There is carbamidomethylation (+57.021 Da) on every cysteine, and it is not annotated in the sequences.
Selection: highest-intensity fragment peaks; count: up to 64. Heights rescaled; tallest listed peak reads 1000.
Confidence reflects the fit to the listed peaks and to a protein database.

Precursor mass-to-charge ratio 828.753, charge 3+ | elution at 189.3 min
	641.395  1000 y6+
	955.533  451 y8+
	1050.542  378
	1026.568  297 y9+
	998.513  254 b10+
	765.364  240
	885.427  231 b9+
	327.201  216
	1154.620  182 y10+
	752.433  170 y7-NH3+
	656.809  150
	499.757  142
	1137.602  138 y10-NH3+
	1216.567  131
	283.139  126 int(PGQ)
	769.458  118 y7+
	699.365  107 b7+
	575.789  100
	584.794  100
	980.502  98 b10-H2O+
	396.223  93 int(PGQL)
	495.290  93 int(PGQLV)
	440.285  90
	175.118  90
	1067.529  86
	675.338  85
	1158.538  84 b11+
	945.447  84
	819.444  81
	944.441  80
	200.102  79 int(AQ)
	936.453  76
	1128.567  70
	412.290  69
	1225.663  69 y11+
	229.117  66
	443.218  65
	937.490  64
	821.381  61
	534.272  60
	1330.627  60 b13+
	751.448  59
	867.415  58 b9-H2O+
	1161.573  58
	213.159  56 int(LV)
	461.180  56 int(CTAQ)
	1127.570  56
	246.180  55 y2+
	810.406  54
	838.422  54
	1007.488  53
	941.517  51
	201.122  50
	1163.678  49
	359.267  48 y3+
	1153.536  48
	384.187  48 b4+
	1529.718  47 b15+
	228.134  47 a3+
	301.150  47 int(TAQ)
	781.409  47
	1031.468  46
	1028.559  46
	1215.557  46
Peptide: TPGQTTIEGLCTAQAWQPGQLVK 98%
Modified residues: only the fixed ones; Elemental formula: C108H174N30O35S; Calculated monoisotopic mass: 2483.2479 Da; Share of listed intensity explained: 55%; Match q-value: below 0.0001; Stretches of unproven order: T1-Q4, T5-I7, E8-G9, P18-Q20, V22-K23

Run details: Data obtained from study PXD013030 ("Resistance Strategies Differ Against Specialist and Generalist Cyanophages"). The peptides come from proteins digested with trypsin. Fragment spectra were generated by HCD and measured on Q Exactive.